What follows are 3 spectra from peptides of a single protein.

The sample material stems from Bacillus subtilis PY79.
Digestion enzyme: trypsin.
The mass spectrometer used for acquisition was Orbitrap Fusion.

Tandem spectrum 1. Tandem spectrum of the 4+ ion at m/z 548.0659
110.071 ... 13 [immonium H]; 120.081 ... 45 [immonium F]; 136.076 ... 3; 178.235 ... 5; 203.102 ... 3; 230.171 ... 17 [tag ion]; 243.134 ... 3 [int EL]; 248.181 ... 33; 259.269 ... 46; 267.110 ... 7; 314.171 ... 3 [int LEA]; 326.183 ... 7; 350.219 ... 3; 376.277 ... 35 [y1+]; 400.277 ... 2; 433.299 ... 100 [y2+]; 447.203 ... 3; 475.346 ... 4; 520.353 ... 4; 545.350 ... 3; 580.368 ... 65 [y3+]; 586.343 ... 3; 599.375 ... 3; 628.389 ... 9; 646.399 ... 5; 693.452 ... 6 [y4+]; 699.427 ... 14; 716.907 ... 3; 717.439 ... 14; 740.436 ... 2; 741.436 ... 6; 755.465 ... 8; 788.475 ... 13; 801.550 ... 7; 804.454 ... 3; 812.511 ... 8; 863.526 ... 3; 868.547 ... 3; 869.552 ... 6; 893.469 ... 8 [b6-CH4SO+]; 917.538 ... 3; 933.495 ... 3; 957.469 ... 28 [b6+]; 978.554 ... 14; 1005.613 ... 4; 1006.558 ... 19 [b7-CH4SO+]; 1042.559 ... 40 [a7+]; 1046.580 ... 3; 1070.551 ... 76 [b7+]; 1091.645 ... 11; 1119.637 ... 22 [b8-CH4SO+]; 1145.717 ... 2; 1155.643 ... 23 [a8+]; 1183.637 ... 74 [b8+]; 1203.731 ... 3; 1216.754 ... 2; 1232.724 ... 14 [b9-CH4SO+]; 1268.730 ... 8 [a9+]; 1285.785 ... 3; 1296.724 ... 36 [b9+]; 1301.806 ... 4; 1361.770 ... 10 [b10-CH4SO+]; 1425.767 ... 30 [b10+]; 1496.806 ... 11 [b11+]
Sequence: (tmt)-HELSM(ox)NLLLEALFGK(tmt)
ID confidence: 0.99

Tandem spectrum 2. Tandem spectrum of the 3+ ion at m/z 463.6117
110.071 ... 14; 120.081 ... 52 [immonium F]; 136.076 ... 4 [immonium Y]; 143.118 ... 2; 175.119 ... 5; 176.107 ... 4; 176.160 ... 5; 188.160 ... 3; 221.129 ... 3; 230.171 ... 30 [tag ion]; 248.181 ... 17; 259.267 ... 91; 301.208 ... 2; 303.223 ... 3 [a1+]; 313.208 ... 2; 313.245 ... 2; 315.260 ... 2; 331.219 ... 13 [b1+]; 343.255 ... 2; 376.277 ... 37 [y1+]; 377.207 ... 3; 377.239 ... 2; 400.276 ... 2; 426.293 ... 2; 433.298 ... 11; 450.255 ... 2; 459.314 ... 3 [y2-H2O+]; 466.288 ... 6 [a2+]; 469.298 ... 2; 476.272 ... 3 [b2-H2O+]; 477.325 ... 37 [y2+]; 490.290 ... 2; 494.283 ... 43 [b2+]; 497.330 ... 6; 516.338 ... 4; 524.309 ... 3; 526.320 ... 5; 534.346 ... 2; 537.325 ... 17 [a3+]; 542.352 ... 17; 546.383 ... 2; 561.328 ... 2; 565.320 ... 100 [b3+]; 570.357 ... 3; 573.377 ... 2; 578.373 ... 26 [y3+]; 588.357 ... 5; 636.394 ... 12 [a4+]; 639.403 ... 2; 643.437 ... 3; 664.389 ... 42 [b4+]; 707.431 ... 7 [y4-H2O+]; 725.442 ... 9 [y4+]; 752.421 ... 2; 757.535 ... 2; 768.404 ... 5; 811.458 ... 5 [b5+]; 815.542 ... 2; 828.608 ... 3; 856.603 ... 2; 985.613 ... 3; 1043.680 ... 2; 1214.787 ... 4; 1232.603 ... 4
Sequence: (tmt)-TYAVFTTK(tmt)
ID confidence: 0.99

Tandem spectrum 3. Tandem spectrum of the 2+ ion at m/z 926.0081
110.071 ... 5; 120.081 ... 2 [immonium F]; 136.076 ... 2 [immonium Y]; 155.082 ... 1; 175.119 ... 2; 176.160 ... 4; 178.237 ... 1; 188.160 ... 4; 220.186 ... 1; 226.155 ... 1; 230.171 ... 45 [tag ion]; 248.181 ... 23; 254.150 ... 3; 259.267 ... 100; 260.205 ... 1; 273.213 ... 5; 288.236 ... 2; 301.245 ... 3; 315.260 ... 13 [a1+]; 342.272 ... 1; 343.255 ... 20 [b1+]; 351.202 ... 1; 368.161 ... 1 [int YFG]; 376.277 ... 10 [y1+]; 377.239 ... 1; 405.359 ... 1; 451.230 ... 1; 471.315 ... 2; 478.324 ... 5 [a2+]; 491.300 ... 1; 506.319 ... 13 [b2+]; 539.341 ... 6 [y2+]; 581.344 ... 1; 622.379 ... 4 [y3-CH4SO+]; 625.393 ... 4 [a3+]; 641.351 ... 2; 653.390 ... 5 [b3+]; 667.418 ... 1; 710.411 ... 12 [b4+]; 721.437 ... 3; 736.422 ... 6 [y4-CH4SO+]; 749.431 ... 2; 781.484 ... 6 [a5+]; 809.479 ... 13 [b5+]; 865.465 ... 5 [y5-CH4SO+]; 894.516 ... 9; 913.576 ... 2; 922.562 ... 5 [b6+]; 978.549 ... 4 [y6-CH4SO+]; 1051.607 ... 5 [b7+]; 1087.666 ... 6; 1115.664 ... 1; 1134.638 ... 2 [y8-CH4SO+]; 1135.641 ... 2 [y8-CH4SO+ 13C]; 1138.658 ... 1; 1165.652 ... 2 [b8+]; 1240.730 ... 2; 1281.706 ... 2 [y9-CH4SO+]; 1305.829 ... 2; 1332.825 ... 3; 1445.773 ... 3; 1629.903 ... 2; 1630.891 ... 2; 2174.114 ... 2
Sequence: (tmt)-LYFGVIENM(ox)YK(tmt)
ID confidence: 0.99

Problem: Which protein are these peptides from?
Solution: Uncharacterized zinc protease YmfH (ymfH, O31766).

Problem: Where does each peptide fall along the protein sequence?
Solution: TYAVFTTK (36-43), LYFGVIENMYK (155-165), HELSMNLLLEALFGK (279-293).

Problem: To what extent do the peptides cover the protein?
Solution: covered=34; length=428 residues; coverage=8%